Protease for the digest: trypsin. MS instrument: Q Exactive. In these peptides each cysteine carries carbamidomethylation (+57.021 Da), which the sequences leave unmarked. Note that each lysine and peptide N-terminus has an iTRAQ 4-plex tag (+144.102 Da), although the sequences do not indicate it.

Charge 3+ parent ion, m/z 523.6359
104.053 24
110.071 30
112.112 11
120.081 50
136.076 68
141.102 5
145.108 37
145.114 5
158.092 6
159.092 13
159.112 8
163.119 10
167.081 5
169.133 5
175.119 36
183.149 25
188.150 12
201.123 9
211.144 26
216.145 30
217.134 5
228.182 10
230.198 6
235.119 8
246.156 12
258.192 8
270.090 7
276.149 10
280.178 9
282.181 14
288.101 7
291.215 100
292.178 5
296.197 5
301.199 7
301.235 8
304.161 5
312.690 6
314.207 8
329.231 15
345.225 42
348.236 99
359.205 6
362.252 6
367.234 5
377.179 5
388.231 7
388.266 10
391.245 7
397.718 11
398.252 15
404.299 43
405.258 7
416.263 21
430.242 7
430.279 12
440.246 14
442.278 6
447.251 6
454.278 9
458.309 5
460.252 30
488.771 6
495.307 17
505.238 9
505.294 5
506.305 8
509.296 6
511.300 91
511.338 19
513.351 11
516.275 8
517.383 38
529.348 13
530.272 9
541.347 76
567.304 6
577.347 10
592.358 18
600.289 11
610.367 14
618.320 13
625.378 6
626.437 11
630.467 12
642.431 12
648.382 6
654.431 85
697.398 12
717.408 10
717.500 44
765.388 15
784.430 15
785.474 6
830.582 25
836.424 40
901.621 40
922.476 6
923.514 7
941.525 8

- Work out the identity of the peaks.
  291.215: y1 +K
348.236: y2 +G
511.300: y3 +Y
610.367: y4 +V
697.398: y5 +S
784.430: y6 +S
246.156: b1 +T
345.225: b2 +V
442.278: b3 +P
541.347: b4 +V
654.431: b5 +L
785.474: b6 +M
592.358: y4-H2O
941.525: b8-H2O
513.351: a4
626.437: a5
296.197: internal VPV
104.053: immonium M
136.076: immonium Y
145.108: cleaved tag

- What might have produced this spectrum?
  {"TVPVLMSSVYGK": "99%"}

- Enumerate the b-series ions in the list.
  b1, b2, b3, b4, b5 and b6.

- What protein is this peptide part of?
  Cilia- and flagella-associated protein 90 (Cfap90, Q9DAR0), residues 128 to 139.

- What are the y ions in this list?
  y1, y2, y3, y4, y5 and y6.